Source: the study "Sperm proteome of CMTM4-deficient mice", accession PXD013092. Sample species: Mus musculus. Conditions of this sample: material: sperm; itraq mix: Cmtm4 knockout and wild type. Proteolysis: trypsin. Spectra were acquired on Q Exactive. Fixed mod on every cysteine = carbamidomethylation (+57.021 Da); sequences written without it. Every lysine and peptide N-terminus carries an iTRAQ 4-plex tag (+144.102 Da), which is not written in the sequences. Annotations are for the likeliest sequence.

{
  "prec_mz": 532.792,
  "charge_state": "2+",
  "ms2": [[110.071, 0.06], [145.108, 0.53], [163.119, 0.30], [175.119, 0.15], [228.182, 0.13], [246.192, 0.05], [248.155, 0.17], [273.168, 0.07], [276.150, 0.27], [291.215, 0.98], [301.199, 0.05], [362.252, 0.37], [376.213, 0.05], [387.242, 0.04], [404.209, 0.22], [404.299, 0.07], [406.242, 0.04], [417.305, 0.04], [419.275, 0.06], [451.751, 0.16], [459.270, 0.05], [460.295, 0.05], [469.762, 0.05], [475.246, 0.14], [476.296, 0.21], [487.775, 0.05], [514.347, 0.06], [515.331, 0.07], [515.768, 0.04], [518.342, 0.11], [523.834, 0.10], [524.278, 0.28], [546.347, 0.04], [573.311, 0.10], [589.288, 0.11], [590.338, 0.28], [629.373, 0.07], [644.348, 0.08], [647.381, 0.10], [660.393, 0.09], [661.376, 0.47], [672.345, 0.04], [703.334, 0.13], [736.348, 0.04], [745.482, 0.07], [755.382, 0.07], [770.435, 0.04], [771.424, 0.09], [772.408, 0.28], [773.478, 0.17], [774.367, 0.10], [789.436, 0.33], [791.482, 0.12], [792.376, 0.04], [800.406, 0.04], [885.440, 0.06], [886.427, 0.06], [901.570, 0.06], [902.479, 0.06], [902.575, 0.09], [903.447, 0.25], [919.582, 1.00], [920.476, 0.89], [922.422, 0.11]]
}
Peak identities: y1 at 291.215 | y2 at 362.252 | y3 at 476.296 | y4 at 590.338 | y5 at 661.376 | y6 at 789.436 | b1 at 276.150 | b2 at 404.209 | b3 at 475.246 | b4 at 589.288 | b5 at 703.334 | b6 at 774.367 | y3-NH3 at 459.270 | y4-NH3 at 573.311 | y5-NH3 at 644.348 | y6-NH3 at 772.408 | a1 at 248.155 | a2 at 376.213 | prec-NH3²⁺ at 524.278 | whole tag at 145.108
Assignment: MQANNAK - 99%
Share of listed intensity explained: 49%
Organism: Mus musculus
Measured neutral mass: 1063.569 Da
Order not fixed by the main ion series: none